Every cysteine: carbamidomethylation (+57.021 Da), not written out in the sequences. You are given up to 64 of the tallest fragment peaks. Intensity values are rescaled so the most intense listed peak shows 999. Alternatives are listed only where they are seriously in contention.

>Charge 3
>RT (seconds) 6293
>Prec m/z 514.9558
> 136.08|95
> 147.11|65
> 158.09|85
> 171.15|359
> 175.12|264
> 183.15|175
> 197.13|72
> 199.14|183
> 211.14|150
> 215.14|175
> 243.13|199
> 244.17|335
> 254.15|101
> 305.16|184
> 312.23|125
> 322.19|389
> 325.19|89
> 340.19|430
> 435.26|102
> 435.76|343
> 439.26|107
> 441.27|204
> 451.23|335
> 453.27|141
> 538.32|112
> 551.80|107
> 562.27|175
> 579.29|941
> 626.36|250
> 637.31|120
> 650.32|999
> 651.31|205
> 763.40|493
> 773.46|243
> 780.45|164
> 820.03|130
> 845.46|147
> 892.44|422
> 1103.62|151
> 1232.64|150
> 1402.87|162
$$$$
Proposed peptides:
1. VVVE[+14.0157]PLELAQEFR - favoured, 70%
Peak labels: y1-NH3 (158.09), a2 (171.15), y1 (175.12), int(PL-CO) (183.15), b2 (199.14), int(PL) (211.14), int(VE[+14.0157]-CO) (215.14), int(VE[+14.0157]) (243.13), y2-NH3 (305.16), y2 (322.19), int(VE[+14.0157]P) (340.19), b4 (441.27), y3 (451.23), int(VE[+14.0157]PL) (453.27), b5 (538.32), y9++ (551.80), y4-NH3 (562.27), y4 (579.29), y5 (650.32), y6 (763.40), b7 (780.45), y7 (892.44)

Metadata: Proteins were proteolysed with trypsin. Mass spectrometer: Orbitrap Fusion Lumos.